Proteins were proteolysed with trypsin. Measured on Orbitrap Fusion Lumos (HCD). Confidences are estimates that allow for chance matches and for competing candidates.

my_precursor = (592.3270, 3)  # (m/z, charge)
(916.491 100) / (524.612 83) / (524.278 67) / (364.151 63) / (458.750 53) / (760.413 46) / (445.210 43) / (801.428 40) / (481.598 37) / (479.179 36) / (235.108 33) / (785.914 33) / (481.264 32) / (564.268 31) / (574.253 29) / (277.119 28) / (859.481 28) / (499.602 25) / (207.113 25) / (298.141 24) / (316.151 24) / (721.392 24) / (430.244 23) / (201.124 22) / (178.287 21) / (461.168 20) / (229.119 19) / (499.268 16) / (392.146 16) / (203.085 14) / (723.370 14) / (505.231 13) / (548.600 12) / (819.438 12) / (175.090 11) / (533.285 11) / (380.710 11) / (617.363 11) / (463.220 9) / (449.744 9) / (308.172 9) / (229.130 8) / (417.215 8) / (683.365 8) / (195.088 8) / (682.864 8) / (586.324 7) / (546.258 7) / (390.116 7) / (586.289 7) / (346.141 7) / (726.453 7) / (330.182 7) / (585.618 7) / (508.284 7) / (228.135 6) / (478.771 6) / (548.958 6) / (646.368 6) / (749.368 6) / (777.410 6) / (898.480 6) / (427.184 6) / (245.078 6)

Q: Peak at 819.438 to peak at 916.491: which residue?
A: A gap of 97.053 fits proline (P), residue mass 97.053.

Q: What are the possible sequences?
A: GHIPGALNVPW[Oxidation]TELVR (0.90)

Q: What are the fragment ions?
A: 617.363 = y5, 819.438 = y6, 916.491 = y7, 458.750 = y7^2, 508.284 = y8^2, 195.088 = b2, 308.172 = b3, 533.285 = b6, 646.368 = b7, 760.413 = b8, 380.710 = b8^2, 859.481 = b9, 430.244 = b9^2, 478.771 = b10^2, 801.428 = y6-18, 898.480 = y7-18, 449.744 = y7-18^2, 586.324 = parent-18^3, 546.258 = int. W[Oxidation]TEL